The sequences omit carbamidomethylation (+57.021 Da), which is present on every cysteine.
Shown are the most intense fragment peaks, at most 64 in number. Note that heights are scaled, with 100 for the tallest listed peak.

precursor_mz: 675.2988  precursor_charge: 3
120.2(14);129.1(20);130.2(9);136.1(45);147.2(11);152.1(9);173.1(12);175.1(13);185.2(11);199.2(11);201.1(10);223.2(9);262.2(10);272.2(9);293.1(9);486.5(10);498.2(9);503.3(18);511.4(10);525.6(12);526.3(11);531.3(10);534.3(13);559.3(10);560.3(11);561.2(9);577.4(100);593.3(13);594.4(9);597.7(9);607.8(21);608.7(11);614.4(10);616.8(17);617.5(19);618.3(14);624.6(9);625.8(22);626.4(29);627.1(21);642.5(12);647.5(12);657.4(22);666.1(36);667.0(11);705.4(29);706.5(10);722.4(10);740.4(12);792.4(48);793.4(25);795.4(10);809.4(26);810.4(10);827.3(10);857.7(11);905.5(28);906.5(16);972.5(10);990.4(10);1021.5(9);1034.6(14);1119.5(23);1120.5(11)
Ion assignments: y7 (792.4), immonium Y (136.1), y6 (705.4), y8 (905.5), y7 iso1 (793.4), b9 (1119.5), b10-H2O²⁺ (607.8), y1-H2O (129.1), y4 (503.3), b10²⁺ (616.8), y8 iso1 (906.5), y9 (1034.6), b5-H2O (593.3), b6 (740.4), y1 (147.2), b9²⁺ (560.3), b9 iso1 (1120.5), y6 iso1 (706.5), b8 (990.4), b7 (827.3), y2 (262.2), b9-H3PO4²⁺ (511.4), b9-H3PO4 (1021.5)
Top candidate: SRS(ph)LSESYELSSDLQDK
Confidence in the match: 50%
Close rivals: S(ph)RSLSESYELSSDLQDK, 35%; SRSLS(ph)ESYELSSDLQDK, 10%

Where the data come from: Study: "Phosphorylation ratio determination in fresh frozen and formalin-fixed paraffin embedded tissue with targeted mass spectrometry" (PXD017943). The specimen is from Homo sapiens. Conditions of this sample: material: fresh frozen brain tissue; clinical group: normal brain. Which instrument? Orbitrap Fusion Lumos. Fragment m/z values are accurate only to about 0.5.